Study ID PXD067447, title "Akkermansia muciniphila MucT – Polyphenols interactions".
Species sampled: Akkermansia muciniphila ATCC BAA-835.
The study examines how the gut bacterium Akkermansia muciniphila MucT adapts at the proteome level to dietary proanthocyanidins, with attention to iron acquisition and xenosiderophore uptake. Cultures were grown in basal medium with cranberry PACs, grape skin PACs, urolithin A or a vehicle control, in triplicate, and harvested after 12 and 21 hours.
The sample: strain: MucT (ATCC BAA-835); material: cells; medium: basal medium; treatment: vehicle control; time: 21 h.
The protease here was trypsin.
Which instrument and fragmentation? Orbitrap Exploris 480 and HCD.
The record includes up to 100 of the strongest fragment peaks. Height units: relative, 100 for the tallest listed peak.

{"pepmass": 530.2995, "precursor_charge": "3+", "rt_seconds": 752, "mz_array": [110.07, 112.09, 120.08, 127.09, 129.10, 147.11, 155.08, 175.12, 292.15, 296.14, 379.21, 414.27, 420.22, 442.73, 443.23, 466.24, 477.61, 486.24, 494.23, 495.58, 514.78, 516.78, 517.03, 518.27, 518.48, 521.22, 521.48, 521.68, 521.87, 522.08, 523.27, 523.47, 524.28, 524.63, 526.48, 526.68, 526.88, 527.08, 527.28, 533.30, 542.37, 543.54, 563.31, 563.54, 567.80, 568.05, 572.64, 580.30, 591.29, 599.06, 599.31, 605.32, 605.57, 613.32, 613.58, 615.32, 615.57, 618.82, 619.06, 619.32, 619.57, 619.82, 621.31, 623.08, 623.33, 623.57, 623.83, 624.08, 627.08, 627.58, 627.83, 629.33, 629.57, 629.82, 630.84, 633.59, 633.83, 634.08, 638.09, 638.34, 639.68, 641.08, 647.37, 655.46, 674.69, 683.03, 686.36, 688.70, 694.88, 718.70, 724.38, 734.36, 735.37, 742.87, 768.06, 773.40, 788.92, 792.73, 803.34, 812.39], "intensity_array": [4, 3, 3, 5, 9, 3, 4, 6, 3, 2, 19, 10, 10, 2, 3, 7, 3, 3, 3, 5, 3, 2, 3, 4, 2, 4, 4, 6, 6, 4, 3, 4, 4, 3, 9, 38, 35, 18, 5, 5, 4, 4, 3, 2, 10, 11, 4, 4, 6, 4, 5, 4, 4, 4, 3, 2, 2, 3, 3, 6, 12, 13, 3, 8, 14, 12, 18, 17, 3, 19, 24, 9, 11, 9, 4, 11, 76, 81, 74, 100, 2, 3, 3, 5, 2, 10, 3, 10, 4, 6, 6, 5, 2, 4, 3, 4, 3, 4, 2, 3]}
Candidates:
- GTHHETGTLLKPLGK, probability 90%
Mods: none
Elemental formula: C70H117N21O21
Precursor error: +2.1 ppm
Matched intensity: 7%
Cleavages seen: 5 of 14
Protein match: Iron-containing alcohol dehydrogenase (Amuc_1566, B2ULK0)
Residues: 17-31
Taxon: Akkermansia muciniphila
Observed mass: 1587.877 Da
Interpreted peaks: {"immonium H": 110.07, "y1-18": 129.10, "y1": 147.11, "y4": 414.27, "y13^3": 477.61, "precursor-17^3": 524.63, "y5": 542.37, "b12-18^2": 627.83, "y6": 655.46, "b8-18": 803.34}